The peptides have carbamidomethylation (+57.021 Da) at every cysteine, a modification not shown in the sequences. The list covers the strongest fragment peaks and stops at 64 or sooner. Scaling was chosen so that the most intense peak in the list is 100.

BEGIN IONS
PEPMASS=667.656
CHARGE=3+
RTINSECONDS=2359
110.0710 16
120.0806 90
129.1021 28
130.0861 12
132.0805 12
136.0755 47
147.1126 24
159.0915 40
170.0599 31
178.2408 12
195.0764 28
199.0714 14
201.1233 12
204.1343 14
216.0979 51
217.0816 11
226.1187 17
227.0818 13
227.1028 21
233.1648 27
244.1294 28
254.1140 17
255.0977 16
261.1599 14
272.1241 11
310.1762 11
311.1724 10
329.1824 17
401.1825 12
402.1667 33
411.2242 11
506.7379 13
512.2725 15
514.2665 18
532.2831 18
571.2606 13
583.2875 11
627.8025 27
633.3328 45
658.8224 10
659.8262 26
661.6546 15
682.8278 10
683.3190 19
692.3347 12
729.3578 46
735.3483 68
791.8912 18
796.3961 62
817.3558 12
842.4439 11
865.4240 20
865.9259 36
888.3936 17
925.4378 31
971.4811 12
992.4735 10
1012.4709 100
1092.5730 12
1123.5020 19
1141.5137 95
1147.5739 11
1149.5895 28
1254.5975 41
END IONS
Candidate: QE(+14.02)FLSQIESEYTNRDK
How sure: 90%
Formula: C86H133N23O32 | Calculated monoisotopic mass: 1999.9487 Da | Explained intensity: 76% | Measured neutral mass: 1999.946 Da | Stretches of unproven order: Q1-E2, S5-Q6, T12-D15
Peak identities: 1012.47 -> y8 | 1141.51 -> y9 | 120.08 -> imm(F) | 735.35 -> y12++ | 796.40 -> y6 | 216.10 -> int(SQ) | 136.08 -> imm(Y) | 729.36 -> b6-H2O | 633.33 -> y5 | 1254.60 -> y10 | 865.93 -> y14++ M+1 | 402.17 -> b3-NH3 | 925.44 -> y7 | 129.10 -> y1-H2O | 244.13 -> a2 | 233.16 -> int(FL-CO) | 627.80 -> y10++ | 147.11 -> y1 | 865.42 -> y14++ | 1123.50 -> y9-H2O | 683.32 -> y11-NH3++ | 532.28 -> b4 | 514.27 -> b4-H2O | 791.89 -> y13++ | 254.11 -> b2-H2O | 329.18 -> int(LSQ) | 255.10 -> b2-NH3 | 661.65 -> prec-H2O+++ | 199.07 -> int(ES-H2O) | 261.16 -> int(FL) | 571.26 -> y9++ | 506.74 -> y8++ | 401.18 -> b3-H2O | 130.09 -> y1-NH3 | 971.48 -> b8-H2O | 201.12 -> int(LS) | 272.12 -> b2 | 842.44 -> b7-H2O | 217.08 -> int(ES) | 682.83 -> y11-H2O++ | 311.17 -> int(LSQ-H2O)

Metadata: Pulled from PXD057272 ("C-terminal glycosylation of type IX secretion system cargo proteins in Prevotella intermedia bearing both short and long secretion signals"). Sample from Prevotella intermedia ATCC 25611 = DSM 20706. The sample: strain: ATCC 25611; medium: brain-heart infusion and tryptic soy broth with hemin, vitamin K and cysteine; time: 24 h growth. Proteolysis: trypsin. Instrument for these spectra: Orbitrap Fusion Lumos.